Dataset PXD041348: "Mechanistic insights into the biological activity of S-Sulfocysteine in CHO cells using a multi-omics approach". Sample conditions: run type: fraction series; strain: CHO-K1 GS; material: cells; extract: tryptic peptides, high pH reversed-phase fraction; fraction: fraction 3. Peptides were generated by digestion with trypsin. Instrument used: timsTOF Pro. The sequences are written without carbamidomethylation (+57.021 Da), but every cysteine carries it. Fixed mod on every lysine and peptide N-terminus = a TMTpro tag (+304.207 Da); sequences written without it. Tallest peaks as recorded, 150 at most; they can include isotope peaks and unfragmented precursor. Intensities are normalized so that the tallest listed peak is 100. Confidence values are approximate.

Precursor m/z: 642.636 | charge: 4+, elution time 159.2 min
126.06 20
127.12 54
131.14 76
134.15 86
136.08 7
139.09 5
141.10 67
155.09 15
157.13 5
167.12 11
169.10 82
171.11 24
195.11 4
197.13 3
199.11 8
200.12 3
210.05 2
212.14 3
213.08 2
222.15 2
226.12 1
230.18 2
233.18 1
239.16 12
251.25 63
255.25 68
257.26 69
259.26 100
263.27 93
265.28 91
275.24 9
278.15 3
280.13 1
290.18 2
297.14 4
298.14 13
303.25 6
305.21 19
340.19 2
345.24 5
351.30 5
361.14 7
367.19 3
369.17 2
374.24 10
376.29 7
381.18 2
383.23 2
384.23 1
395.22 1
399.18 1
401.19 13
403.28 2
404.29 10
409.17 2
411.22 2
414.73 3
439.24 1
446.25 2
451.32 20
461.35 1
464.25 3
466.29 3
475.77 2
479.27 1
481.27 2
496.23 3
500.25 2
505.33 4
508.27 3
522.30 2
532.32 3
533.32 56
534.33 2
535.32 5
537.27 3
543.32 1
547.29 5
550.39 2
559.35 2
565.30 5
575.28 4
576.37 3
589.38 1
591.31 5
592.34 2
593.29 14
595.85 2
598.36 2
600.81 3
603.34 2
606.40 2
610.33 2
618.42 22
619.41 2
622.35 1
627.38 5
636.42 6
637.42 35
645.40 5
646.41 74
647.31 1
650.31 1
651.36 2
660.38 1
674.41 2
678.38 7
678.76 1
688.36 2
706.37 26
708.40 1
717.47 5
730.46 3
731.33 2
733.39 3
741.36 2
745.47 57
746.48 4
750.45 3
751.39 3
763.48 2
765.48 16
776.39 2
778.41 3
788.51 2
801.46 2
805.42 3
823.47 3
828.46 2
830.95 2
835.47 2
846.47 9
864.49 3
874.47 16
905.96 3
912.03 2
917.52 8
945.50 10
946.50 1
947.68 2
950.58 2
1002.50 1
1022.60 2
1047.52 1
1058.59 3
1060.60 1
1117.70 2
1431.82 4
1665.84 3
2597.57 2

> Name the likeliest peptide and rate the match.
  VELVPPTPAEIPAAIQSVK (prob. 0.99)

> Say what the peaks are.
- tag reporter, 127.12
- tag reporter, 131.14
- tag reporter, 134.15
- int PAE-H2O, 280.13
- int PAE, 298.14
- intact tag, 305.21
- y4-H2O++, 374.24
- a1, 376.29
- b1, 404.29
- int PAEI, 411.22
- y1, 451.32
- int PPTPA, 464.25
- y6-H2O++, 466.29
- int PAAIQ, 481.27
- int PTPAE, 496.23
- a2, 505.33
- b2, 533.32
- b2 M+1, 534.33
- y2, 550.39
- y8++, 559.35
- int PPTPAE, 593.29
- a3, 618.42
- y3-H2O, 619.41
- y3, 637.42
- b3, 646.41
- b4, 745.47
- b4 M+1, 746.48
- y4, 765.48
- y15++, 912.03
- b7-H2O, 1022.60
- y8, 1117.70

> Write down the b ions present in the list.
b1, b2, b3 and b4.

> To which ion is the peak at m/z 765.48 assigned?
It is y4 at m/z 765.48: the last 4 residues (QSVK), charge 1+.

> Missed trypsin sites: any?
No, none.